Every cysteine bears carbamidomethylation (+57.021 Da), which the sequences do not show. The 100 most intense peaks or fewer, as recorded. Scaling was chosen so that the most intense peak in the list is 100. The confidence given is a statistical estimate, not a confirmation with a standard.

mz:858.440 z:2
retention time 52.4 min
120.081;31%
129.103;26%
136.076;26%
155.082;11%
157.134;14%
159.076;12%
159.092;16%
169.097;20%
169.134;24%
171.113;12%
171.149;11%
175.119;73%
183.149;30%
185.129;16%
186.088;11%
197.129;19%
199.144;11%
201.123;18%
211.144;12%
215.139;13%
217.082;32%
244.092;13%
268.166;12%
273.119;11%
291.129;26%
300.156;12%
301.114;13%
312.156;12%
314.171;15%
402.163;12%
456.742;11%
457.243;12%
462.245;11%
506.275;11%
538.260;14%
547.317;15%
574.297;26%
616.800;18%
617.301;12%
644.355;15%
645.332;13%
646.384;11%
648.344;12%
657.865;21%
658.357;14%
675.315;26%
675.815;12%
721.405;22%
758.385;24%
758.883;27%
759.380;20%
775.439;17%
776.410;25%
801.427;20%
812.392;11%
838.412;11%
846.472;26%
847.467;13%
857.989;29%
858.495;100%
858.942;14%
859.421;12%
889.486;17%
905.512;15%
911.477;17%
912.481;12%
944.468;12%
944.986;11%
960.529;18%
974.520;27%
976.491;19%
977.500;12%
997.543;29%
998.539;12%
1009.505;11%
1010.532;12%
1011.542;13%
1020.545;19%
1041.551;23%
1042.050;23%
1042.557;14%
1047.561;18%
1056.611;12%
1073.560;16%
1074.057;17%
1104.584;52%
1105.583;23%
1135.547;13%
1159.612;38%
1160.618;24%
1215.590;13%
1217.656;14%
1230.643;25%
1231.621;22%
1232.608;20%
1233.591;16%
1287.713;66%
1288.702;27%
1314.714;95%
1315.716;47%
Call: TDGQPLGSAIQSVTWR
ID confidence: very high, 99%
Mods: none; Elemental formula: C74H118N22O25; Calculated monoisotopic mass: 1714.8638 Da; Matched intensity: 26%; Backbone bonds with an ion: 11 of 15; From protein: Uncharacterized protein (FRAAL4990, Q0RFV9); Position in protein: 78-93; Protein's organism: Frankia alni; Precursor neutral mass: 1714.865 Da; Order not shown by the fragments: T1-D2, G3-Q4, S12-V13, T14-W15
Annotated peaks: immonium W at 159.092, y1 at 175.119, b2 at 217.082, internal PLG at 268.166, internal DGQ at 301.114, b4 at 402.163, y3 at 462.245, y5 at 648.344, y12^2+ at 657.865, y6-18 at 758.385, y6 at 776.410, y7 at 889.486, y8 at 960.529, y9 at 1047.561, y10 at 1104.584, y10 iso1 at 1105.583, y11 at 1217.656, y12 at 1314.714, y12 iso1 at 1315.716

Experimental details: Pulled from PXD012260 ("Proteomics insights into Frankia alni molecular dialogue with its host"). Organism: Frankia alni ACN14a. Sample details: strain: ACN14a. Enzyme: trypsin. Spectrometer: Q Exactive.